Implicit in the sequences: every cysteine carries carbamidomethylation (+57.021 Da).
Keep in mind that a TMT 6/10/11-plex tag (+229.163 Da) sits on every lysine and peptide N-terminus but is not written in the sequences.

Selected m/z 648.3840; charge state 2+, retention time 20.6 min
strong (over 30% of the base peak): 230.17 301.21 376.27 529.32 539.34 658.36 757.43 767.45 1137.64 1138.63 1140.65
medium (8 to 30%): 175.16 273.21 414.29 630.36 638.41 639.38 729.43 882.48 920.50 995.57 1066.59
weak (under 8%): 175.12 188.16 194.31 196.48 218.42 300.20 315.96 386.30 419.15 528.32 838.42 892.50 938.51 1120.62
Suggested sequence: ALDEVYK, probability 45%; or ADLEVYK, probability 30%
Measured neutral mass: 1294.753 Da
Fragment annotation, taking the likeliest candidate: intact tag at 230.17, a1 at 273.21, b1 at 301.21, y1 at 376.27, a2 at 386.30, b2 at 414.29, b3 at 529.32, y2 at 539.34, a4 at 630.36, y3 at 638.41, prec-H2O^2 at 639.38, b4 at 658.36, a5 at 729.43, b5 at 757.43, y4 at 767.45, y5 at 882.48, a6 at 892.50, b6 at 920.50, y6 at 995.57

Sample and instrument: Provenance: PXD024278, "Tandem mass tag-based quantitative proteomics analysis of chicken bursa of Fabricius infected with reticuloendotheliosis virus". The sample material stems from Gallus gallus. The sample: strain: specific-pathogen-free chicken; material: bursa of Fabricius; fraction: 8. Proteolytic enzyme: trypsin. Acquired on Q Exactive Plus with HCD.